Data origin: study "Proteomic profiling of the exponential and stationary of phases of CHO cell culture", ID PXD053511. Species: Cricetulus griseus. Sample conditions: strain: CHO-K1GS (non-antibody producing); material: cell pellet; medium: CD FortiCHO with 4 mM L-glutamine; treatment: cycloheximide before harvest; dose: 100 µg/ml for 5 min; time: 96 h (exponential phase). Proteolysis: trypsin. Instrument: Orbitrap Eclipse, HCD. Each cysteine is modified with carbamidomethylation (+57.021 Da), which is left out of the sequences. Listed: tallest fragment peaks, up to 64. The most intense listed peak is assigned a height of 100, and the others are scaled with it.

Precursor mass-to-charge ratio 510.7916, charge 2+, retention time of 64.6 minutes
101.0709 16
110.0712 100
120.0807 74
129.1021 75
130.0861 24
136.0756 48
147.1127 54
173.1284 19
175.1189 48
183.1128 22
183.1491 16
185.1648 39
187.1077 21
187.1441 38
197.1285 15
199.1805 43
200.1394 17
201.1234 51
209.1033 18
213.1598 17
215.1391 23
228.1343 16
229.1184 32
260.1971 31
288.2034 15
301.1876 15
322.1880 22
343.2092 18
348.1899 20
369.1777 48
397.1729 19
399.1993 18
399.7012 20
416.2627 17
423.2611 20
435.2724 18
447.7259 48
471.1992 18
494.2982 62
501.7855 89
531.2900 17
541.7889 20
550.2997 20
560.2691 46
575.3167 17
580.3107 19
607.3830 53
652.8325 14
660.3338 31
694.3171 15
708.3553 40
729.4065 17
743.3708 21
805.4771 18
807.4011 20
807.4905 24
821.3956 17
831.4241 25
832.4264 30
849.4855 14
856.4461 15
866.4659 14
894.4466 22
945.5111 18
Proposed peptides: {"QGDIIAYLK": 0.99}
Modified residues: none
Chemical formula: C47H77N11O14
Monoisotopic mass: 1019.5651 Da
Mass error: +3.4 ppm
Share of listed intensity explained: 29%
Bonds covered: 5 of 8
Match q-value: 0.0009
Identified fragments:
147.1127 y1
260.1971 y2
423.2611 y3
494.2982 y4
607.3830 y5
129.1021 y1-H2O
130.0861 y1-NH3
397.1729 b4-NH3
580.3107 b6-H2O
743.3708 b7-H2O
101.0709 a1
501.7855 parent-H2O(2+)
348.1899 internal-IAY
136.0756 immonium Y